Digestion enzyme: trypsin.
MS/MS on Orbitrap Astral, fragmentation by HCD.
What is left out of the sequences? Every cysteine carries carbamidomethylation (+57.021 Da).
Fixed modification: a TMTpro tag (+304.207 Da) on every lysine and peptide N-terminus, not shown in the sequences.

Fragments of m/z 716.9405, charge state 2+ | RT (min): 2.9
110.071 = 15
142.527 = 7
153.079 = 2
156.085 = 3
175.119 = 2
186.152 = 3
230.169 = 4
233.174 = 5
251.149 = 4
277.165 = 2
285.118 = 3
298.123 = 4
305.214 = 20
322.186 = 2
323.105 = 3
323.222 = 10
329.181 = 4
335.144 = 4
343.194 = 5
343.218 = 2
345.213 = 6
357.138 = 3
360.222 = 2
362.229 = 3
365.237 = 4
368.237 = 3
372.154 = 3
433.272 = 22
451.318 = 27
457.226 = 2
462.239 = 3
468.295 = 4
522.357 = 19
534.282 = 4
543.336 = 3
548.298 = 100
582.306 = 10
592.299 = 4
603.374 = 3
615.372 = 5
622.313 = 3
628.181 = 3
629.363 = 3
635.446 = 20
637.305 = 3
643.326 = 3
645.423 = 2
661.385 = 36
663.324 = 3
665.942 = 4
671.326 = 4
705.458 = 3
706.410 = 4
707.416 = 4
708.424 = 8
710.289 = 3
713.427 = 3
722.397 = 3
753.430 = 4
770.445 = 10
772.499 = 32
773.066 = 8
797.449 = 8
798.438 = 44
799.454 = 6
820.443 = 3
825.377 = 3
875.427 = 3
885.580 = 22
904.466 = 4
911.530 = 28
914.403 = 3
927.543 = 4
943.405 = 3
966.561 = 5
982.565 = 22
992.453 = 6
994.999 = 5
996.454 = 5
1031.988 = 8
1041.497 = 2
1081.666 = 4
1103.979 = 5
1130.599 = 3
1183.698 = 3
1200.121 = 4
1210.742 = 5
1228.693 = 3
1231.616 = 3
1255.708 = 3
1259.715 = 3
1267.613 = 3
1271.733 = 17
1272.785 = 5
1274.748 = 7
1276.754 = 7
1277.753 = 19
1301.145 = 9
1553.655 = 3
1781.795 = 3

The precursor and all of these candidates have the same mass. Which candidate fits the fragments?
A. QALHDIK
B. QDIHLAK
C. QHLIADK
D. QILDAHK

QDIHLAK, choice B. Matched b and y ion counts: 3 for A, 11 for B, 3 for C and 3 for D.

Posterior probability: 99%
Annotation:
Imm-H: 110.071
int. IH: 251.149
cleaved tag: 305.214
int. HLA: 322.186
b1: 433.272
y1: 451.318
y2: 522.357
b2: 548.298
y3: 635.446
b3: 661.385
precursor-17(2+): 708.424
a4: 770.445
y4: 772.499
b4: 798.438
y5: 885.580
b5: 911.530
b6: 982.565